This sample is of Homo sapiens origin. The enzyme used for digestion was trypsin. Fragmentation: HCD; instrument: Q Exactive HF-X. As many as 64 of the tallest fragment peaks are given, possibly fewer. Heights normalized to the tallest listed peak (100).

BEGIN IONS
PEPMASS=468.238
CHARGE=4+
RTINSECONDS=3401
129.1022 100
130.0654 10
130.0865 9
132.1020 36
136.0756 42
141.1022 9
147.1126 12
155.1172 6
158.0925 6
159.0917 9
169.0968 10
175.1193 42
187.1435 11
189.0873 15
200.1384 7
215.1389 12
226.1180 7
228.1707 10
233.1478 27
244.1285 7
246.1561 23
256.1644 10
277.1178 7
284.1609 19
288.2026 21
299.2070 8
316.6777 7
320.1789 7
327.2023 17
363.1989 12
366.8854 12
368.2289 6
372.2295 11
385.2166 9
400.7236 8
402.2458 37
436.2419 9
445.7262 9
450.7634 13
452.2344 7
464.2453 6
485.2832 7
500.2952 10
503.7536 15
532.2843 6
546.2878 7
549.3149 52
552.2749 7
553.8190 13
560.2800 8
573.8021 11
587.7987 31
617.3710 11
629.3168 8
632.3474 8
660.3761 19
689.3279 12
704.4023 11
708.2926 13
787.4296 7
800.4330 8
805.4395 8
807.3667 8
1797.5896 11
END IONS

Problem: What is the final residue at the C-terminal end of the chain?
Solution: It is arginine (R).

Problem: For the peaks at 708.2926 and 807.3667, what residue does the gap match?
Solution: A difference of 99.0741 is observed; it matches valine (V), residue mass 99.0684.

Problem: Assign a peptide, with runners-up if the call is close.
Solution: KDWYDVKAPAM(ox)FNIR - 99%

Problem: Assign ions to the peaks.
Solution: immonium Y at 136.0756; y1-NH3 at 158.0925; immonium W at 159.0917; y1 at 175.1193; b2-H2O at 226.1180; b2 at 244.1285; y2 at 288.2026; int. VKA at 299.2070; int. KAPA at 368.2289; y3-NH3 at 385.2166; y3 at 402.2458; b8++ at 503.7536; y9++ at 532.2843; y4 at 549.3149; b9++ at 552.2749; b10++ at 587.7987; y5-CH4SO at 632.3474; b5 at 708.2926; b6 at 807.3667

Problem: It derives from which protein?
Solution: Small ribosomal subunit protein eS1 (RPS3A, P61247), residues 28 to 42.

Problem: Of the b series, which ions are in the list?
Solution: b2, b5, b6, b8, b9 and b10.

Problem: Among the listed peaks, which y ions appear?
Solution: y1, y2, y3, y4 and y9.